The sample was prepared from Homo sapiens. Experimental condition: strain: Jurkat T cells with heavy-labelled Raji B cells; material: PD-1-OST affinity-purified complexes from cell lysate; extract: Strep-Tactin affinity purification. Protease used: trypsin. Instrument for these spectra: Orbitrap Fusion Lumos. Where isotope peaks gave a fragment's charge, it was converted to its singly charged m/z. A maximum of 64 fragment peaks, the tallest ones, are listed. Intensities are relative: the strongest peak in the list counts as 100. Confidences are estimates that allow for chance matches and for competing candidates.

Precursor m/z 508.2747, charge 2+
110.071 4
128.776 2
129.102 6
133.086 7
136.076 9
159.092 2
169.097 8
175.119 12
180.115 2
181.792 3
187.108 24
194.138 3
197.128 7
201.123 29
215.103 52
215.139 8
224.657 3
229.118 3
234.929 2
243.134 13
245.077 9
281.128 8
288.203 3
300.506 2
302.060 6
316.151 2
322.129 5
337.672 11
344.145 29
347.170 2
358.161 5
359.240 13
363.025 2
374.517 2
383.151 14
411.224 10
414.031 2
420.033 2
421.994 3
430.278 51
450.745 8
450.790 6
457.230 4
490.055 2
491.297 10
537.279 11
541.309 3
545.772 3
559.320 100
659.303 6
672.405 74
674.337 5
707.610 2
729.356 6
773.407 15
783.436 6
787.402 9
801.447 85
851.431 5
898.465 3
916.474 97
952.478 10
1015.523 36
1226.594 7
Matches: {"VDELEAALR": "firm"}
PTMs: none
Monoisotopic mass: 1014.5346 Da
Error: +0.3 ppm
Bond coverage: 8 of 8
Order taken from the database: none
Fragment assignments: 175.119 is y1, 187.108 is a2, 215.103 is b2, 215.139 is internal EL-CO, 243.134 is internal EL, 245.077 is internal DE, 288.203 is y2, 316.151 is a3, 344.145 is b3, 358.161 is internal DEL, 359.240 is y3, 430.278 is y4, 457.230 is b4, 541.309 is y5-H2O, 559.320 is y5, 672.405 is y6, 783.436 is y7-H2O, 801.447 is y7, 898.465 is y8-H2O, 916.474 is y8